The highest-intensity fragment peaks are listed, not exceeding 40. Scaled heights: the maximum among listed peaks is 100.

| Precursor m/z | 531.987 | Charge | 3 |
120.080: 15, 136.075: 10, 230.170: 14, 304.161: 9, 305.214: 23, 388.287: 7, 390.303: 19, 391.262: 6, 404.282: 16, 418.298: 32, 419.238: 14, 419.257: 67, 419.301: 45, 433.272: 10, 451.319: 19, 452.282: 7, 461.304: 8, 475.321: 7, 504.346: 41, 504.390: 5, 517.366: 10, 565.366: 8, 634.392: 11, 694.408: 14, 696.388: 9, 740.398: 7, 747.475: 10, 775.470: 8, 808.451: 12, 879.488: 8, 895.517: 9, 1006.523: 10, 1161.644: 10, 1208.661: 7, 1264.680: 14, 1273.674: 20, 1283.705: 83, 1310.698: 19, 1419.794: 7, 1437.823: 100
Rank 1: [+304.2071]-NILIDFTK[+304.2071] plus a sodium ion in place of a proton (+21.982 Da), site not determined, outside chance
Precursor neutral mass: 1592.939 Da
Annotation: 451.32 (y1) | 419.26 (b1) | 895.52 (b5) | 391.26 (a1) | 504.35 (a2) | 120.08 (immonium F) | 305.21 (cleaved tag)

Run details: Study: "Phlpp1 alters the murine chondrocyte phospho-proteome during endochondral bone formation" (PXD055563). Species sampled: Mus musculus. The sample: material: chondrocytes; extract: total protein (unenriched); fraction: 06. The peptides result from digestion with trypsin. Mass spectrometer used: Orbitrap Fusion Lumos.